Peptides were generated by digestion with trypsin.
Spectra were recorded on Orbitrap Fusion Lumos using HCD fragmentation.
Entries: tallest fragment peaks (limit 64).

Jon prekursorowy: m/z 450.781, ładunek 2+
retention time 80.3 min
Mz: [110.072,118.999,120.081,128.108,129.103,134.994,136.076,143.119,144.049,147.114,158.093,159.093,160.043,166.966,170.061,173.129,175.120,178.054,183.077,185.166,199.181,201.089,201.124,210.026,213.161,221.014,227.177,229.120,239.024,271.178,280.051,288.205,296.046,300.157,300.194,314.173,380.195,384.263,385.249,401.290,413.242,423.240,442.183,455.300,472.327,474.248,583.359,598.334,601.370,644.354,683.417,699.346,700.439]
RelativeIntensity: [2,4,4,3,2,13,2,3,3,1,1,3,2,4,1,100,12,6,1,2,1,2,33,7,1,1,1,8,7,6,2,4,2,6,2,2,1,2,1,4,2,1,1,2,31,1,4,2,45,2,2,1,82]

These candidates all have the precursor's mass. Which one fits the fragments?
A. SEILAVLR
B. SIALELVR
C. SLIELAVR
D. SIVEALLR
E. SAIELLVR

Select D (SIVEALLR).

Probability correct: 0.99
Annotated peaks:
y1-NH3 158.093
a2 173.129
y1 175.120
int. EA-H2O 183.077
int. IV-CO 185.166
int. LL-CO 199.181
int. EA 201.089
b2 201.124
int. IV 213.161
int. LL 227.177
int. VE 229.120
y2-NH3 271.178
y2 288.205
int. VEA 300.157
b3 300.194
int. EAL 314.173
y3-NH3 384.263
y3 401.290
int. IVEA 413.242
y4-NH3 455.300
y4 472.327
y5-H2O 583.359
y5 601.370
y6-NH3 683.417
y6 700.439